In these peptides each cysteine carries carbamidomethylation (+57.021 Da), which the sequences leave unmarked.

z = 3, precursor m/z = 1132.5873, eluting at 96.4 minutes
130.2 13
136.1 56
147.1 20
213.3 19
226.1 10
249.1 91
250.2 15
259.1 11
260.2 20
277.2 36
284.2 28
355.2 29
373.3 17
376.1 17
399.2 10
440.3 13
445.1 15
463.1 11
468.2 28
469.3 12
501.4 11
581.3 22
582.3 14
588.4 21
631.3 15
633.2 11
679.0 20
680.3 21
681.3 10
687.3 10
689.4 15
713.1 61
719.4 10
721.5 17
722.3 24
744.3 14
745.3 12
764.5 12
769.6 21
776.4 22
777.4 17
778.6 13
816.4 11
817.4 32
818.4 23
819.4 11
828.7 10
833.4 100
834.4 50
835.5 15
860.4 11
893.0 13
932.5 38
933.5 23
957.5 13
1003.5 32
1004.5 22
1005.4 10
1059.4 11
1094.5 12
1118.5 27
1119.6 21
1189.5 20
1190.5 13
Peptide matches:
#1 IYPDAALLVHPESPQSIVEM(+15.99)ADAVGSTSQLIK: 0.99
PTMs: oxidation on M20 | Elemental formula: C150H243N37O50S | Calculated monoisotopic mass: 3394.7330 Da | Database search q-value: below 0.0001 | Measured neutral mass: 3394.740 Da | Order taken from the database: I1-Y2, P3-A6, L8-M20
Fragment matches: {"833.4": "y8", "249.1": "a2", "136.1": "imm. Y", "834.4": "y8 M+1", "932.5": "y9", "277.2": "b2", "1003.5": "y10", "1118.5": "y11", "933.5": "y9 M+1", "776.4": "y7", "1004.5": "y10 M+1", "1119.6": "y11 M+1", "588.4": "y5", "1189.5": "y12", "147.1": "y1", "260.2": "y2", "373.3": "y3", "631.3": "b6", "689.4": "y6", "744.3": "b7", "816.4": "y8-NH3 or b15²⁺", "501.4": "y4"}

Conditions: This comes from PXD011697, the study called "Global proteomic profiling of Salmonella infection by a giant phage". Sample from Salmonella phage SPN3US. Proteins were proteolysed with trypsin. Spectrometer: Orbitrap Fusion Lumos. The fragment scans are low resolution (about ±0.5 m/z).